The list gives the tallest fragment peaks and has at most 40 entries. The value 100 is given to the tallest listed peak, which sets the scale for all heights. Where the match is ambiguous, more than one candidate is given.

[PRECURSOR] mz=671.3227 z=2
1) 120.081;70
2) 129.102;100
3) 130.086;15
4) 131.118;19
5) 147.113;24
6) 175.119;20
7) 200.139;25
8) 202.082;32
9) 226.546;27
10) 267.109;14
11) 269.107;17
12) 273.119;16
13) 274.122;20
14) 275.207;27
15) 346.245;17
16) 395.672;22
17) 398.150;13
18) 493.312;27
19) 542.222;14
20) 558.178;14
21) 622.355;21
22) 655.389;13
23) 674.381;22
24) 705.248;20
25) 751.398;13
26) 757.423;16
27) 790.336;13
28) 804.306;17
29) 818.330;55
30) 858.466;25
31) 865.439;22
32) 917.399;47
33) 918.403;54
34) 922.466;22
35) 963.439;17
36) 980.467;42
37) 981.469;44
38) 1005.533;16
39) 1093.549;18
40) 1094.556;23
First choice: SGGAFTM[Oxidation]AESVLR
Estimated probability: 90%
Also possible: none
PTMs: oxidation on M7
Chemical formula: C56H92N16O20S
Share of listed intensity explained: 23%
Backbone bonds with an ion: 5 of 12
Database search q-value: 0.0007
Protein: D-glycerate permease (Ferpe_1488, H9UDG4)
Position in protein: 81-93
Residues the ladder does not order: S1-G3, T6-M7, A8-L12
Assignments:
ion	m/z
y1	175.119
y6	674.381
y8	922.466
b3	202.082
b4	273.119
y7-64	757.423
y8-64	858.466
y9-64	1005.533
imm(F)	120.081
Probably mixed in: IC[Carbamidomethyl]MHEFVIDNEEFAKK (3+, m/z 670.65): y1 147.113, b2 274.122, y2 275.207, y3 346.245, y4 493.312, b4 542.222, y5 622.355, y6 751.398, b6 818.330, y7 865.439, b7 917.399, y8 980.467, y9 1093.549

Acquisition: The sample was prepared from Fervidobacterium pennivorans DSM 9078. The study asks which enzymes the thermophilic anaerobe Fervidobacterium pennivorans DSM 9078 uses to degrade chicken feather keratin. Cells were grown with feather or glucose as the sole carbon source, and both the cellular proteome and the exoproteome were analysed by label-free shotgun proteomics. Recorded for this sample: strain: DSM 9078; genome: CP003260. The protease used was trypsin. Instrument | Orbitrap Exploris 480.